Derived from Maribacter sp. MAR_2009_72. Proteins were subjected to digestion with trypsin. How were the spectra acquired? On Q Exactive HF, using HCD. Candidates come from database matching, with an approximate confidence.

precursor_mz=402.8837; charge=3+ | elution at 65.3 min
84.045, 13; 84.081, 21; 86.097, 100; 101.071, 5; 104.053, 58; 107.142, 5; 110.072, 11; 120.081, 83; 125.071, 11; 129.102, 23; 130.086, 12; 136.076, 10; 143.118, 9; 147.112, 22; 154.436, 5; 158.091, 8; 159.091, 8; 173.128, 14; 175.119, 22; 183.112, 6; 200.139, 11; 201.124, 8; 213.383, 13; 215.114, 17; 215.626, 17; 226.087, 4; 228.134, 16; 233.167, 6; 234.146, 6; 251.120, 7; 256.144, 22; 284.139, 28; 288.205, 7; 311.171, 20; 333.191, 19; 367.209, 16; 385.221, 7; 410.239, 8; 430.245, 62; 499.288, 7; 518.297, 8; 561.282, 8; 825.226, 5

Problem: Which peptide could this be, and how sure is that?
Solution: NLTVAFMPWK, 99%

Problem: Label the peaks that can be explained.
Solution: imm(K-NH3) (84.081), imm(L/I) (86.097), imm(M) (104.053), imm(F) (120.081), y1-H2O (129.102), y1-NH3 (130.086), y1 (147.112), imm(W) (159.091), TV-CO internal (173.128), TV-H2O internal (183.112), a2 (200.139), TV internal (201.124), y3^2+ (215.626), b2 (228.134), PW-CO internal (256.144), PW internal (284.139), b3-H2O (311.171), y2 (333.191), b4-H2O (410.239), y3 (430.245), b5 (499.288), y4 (561.282)

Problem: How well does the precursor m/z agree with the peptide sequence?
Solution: Computed m/z 402.8828, giving +2.1 ppm error.

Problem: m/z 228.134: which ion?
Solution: The peak at m/z 228.134 belongs to b2, i.e. the first 2 residues (NL), charge 1+.

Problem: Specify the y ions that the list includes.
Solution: y1, y2, y3 and y4.